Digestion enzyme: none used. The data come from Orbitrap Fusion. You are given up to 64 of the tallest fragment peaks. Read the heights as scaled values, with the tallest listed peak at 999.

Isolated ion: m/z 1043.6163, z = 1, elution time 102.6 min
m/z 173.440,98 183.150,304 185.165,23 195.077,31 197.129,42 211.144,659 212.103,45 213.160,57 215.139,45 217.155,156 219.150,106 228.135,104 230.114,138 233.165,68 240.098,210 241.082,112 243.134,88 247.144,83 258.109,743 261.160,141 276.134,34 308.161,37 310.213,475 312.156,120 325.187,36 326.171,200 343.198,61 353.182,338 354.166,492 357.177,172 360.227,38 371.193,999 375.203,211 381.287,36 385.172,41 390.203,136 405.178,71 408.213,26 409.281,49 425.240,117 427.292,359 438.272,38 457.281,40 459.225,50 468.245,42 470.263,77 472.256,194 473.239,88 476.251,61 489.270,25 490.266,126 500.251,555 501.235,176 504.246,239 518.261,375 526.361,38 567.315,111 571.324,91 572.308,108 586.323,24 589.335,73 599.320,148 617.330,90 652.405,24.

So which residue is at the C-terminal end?
Valine, written V.

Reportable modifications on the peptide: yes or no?
Modifications to report: none.

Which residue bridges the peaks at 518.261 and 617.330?
The difference is 99.069, which corresponds to valine (V), residue mass 99.068.

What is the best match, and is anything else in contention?
QEIFVPLVV, 0.99

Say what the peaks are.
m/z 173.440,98[none] 183.150,304[none] 185.165,23[none] 195.077,31[none] 197.129,42[none] 211.144,659[none] 212.103,45[none] 213.160,57[none] 215.139,45[none] 217.155,156[y2] 219.150,106[none] 228.135,104[none] 230.114,138[a2] 233.165,68[none] 240.098,210[none] 241.082,112[none] 243.134,88[none] 247.144,83[none] 258.109,743[b2] 261.160,141[none] 276.134,34[none] 308.161,37[none] 310.213,475[VPL internal] 312.156,120[none] 325.187,36[none] 326.171,200[none] 343.198,61[a3] 353.182,338[none] 354.166,492[none] 357.177,172[none] 360.227,38[IFV internal] 371.193,999[b3] 375.203,211[none] 381.287,36[none] 385.172,41[none] 390.203,136[EIF internal] 405.178,71[none] 408.213,26[none] 409.281,49[y4-H2O] 425.240,117[none] 427.292,359[y4] 438.272,38[none] 457.281,40[IFVP internal] 459.225,50[none] 468.245,42[none] 470.263,77[none] 472.256,194[none] 473.239,88[none] 476.251,61[none] 489.270,25[EIFV internal] 490.266,126[a4] 500.251,555[b4-H2O] 501.235,176[b4-NH3] 504.246,239[none] 518.261,375[b4] 526.361,38[y5] 567.315,111[none] 571.324,91[none] 572.308,108[none] 586.323,24[none] 589.335,73[a5] 599.320,148[b5-H2O] 617.330,90[b5] 652.405,24[none].

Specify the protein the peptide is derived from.
Calcium-dependent secretion activator 2 (CADPS2, Q86UW7), residues 928 to 936.

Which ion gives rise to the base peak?
The peak at m/z 371.193 is assigned to b3, which represents the first 3 residues (QEI), charge 1+.

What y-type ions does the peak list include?
y2, y4 and y5.